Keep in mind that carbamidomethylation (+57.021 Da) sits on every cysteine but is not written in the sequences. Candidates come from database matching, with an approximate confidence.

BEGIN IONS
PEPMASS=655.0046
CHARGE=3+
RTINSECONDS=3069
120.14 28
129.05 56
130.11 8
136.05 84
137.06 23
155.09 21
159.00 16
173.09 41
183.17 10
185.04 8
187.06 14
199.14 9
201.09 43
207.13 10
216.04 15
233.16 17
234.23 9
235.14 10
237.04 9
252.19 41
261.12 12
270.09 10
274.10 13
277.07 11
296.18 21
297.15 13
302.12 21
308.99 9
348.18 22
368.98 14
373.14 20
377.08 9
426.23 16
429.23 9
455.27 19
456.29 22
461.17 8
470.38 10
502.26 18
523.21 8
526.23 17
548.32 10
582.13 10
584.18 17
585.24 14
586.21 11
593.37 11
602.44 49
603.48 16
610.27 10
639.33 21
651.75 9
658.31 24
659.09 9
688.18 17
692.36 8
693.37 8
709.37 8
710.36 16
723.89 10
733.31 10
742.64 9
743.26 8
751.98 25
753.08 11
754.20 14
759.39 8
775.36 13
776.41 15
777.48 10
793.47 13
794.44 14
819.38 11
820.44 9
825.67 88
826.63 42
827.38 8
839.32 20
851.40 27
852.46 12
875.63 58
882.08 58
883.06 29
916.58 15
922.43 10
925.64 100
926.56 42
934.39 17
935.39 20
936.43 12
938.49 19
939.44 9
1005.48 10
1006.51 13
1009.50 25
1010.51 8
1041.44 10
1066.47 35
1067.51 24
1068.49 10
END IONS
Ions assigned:
155.09 → y1 +K(+8)
270.09 → y2 +D
136.05 → y2²⁺
455.27 → y4 +GQ
526.23 → y5 +A
639.33 → y6 +I
851.40 → y8 +PD
922.43 → y9 +A
1009.50 → y10 +S
1066.47 → y11 +G
602.44 → y12²⁺ +H
651.75 → y13²⁺ +V
751.98 → y15²⁺ +EA
825.67 → y16²⁺ +F
882.08 → y17²⁺ +I
925.64 → y18²⁺ +S
201.09 → b2 +IS
461.17 → b4 +IF
1041.44 → b10
296.18 → b3-H2O
173.09 → a2
120.14 → imm(F)
852.46 → y8 isotope
1010.51 → y10 isotope
1067.51 → y11 isotope
Sequences that fit:
  ISIFEAVHGSAPDIAGQDK(+8) (99%)
Elemental formula: C80[13C]6H135N21[15N]2O29
Precursor error: -0.9 ppm
Intensity explained: 41%
Backbone bonds with an ion: 15 of 18
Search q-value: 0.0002
Protein match: Isocitrate dehydrogenase [NAD] subunit 2, mitochondrial (IDH2, P28241)
Protein positions: 289-307
Order not shown by the fragments: E5-A6, P12-D13, G16-Q17

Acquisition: Source species: Saccharomyces cerevisiae. Conditions of this sample: material: chromatin fraction. Peptides were generated by digestion with trypsin. Fragmentation was carried out by HCD, with Orbitrap Fusion as the instrument. Expect fragment mass errors of up to 0.5 m/z.